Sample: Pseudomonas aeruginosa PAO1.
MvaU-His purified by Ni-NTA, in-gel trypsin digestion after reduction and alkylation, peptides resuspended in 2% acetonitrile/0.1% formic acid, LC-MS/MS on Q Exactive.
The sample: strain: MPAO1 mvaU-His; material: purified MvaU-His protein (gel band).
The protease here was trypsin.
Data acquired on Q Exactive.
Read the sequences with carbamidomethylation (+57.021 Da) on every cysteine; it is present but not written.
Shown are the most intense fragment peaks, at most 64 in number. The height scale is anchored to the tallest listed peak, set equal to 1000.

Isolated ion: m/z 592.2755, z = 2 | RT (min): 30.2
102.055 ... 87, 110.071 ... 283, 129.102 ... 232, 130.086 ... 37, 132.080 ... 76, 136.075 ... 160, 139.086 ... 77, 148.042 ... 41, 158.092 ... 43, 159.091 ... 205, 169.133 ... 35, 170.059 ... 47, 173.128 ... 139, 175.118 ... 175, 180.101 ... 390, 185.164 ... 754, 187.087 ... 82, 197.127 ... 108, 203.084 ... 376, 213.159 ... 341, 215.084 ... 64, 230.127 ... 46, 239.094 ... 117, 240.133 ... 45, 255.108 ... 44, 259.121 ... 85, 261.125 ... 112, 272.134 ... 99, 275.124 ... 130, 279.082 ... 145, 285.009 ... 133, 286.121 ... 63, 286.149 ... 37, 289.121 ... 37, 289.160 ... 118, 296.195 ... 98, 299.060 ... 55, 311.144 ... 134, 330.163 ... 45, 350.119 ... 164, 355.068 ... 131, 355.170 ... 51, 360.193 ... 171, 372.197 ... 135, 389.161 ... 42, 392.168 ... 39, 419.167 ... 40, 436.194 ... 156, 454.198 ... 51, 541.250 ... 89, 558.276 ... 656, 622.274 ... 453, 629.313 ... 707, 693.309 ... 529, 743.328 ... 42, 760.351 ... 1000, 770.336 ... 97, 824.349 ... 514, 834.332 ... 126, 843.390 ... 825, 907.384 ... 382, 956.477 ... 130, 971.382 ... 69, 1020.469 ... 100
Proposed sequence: VLM[+15.9949]MAWM[+15.9949]NR
How sure: firm, 99%
PTMs: oxidation on M3 and oxidation on M7
Elemental formula: C50H82N14O13S3
Calculated mass: 1182.5348 Da
Precursor error: +1.4 ppm
Share of listed intensity explained: 58%
Bonds covered: 7 of 8
Species: Pseudomonas aeruginosa
Neutral mass: 1182.536 Da
Residues whose order the peaks leave open: V1-L2
Explained peaks: y(1)-NH3 = 158.092 | imm(W) = 159.091 | y(1) = 175.118 | a(2) = 185.164 | b(2) = 213.159 | y(2)-NH3 = 272.134 | y(2) = 289.160 | b(3)-CH4SO = 296.195 | M[+15.9949]MA internal = 350.119 | b(3) = 360.193 | y(3)-CH4SO = 372.197 | MAW internal = 389.161 | LM[+15.9949]M internal = 392.168 | y(3)-NH3 = 419.167 | y(3) = 436.194 | y(4)-CH4SO = 558.276 | y(4) = 622.274 | y(5)-CH4SO = 629.313 | y(5) = 693.309 | y(6)-CH4SO = 760.351 | y(6) = 824.349 | y(7)-CH4SO = 907.384 | y(7) = 971.382 | y(8)-CH4SO = 1020.469